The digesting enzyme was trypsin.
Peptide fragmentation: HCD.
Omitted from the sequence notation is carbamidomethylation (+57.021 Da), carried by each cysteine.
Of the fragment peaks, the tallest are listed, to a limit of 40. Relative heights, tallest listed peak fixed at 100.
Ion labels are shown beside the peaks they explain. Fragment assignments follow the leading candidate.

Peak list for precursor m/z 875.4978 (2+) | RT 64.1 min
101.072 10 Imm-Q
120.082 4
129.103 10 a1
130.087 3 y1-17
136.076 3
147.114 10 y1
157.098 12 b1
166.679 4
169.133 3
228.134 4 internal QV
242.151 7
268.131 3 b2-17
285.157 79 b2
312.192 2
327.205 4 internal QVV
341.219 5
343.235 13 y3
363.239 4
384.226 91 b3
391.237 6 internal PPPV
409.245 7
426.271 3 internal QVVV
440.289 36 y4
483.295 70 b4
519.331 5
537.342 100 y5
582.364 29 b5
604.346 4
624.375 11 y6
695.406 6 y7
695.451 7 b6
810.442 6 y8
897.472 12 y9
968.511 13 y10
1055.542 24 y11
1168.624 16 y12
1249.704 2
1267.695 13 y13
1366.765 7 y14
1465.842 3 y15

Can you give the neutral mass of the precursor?
Result 1748.981 Da; calc: (m/z − 1.00728) × 2.

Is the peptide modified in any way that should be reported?
Yes, the peptide carries carbamylation on the N-terminus.

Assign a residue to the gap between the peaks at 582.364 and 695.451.
The distance between the peaks is 113.087, which fits the residue mass of leucine or isoleucine (L/I), 113.084.

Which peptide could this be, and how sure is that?
(+43.01)-IQVVVLSASDASPPPVK
Est. probability: 99%

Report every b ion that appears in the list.
b1, b2, b3, b4, b5 and b6.